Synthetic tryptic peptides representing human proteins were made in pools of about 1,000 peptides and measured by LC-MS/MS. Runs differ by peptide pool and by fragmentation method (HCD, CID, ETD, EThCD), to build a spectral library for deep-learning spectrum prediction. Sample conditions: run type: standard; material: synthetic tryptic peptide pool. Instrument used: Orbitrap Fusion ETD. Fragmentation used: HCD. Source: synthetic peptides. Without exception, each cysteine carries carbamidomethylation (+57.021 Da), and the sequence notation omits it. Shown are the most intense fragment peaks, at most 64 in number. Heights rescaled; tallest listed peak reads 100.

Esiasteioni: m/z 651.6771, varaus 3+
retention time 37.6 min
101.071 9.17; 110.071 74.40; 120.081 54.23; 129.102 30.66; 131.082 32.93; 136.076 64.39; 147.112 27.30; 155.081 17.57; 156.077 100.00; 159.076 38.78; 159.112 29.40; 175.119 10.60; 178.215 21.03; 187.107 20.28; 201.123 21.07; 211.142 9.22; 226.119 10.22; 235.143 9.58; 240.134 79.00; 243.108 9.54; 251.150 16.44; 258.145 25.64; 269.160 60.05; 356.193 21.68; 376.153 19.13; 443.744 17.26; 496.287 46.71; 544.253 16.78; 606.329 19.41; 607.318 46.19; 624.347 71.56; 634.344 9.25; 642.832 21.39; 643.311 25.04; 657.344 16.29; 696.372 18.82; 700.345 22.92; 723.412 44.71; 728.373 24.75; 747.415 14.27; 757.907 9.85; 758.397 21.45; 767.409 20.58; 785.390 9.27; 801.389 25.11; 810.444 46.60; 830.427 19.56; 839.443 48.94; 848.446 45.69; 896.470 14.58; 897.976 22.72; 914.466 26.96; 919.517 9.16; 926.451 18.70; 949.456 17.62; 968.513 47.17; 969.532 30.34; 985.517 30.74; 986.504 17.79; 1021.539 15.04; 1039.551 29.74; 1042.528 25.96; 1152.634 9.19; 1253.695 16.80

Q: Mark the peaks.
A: 156.077 = y(1), 269.160 = y(2), 496.287 = y(4), 624.347 = y(5), 723.412 = y(6), 810.444 = y(7), 968.513 = y(9), 1039.551 = y(10), 1152.634 = y(11), 1253.695 = y(12), 848.446 = y(16)++, 897.976 = y(17)++, 159.076 = b(2), 258.145 = b(3), 700.345 = b(7), 801.389 = b(8), 914.466 = b(9), 985.517 = b(10), 1042.528 = b(11), 251.150 = y(2)-H2O, 607.318 = y(5)-NH3, 1021.539 = y(10)-H2O, 757.907 = y(15)-H2O++, 758.397 = y(15)-NH3++, 839.443 = y(16)-H2O++, 240.134 = b(3)-H2O, 896.470 = b(9)-H2O, 131.082 = a(2), 159.112 = int. SV-CO, 187.107 = int. SV, 243.108 = int. QN, 356.193 = int. QNI, 101.071 = immonium Q, 110.071 = immonium H, 136.076 = immonium Y, 969.532 = y(9) iso1, 986.504 = b(10) iso1

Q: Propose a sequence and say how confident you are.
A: {"ASVYAAHTLAGTSVQNILH": "confident"}

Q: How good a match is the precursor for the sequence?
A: That is an error of -1.1 ppm, since the calculated m/z is 651.6778.

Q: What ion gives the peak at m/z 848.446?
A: m/z 848.446 is y(16)++: the last 16 residues (YAAHTLAGTSVQNILH), charge 2+.

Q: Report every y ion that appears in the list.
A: y1, y2, y4, y5, y6, y7, y9, y10, y11, y12, y16 and y17.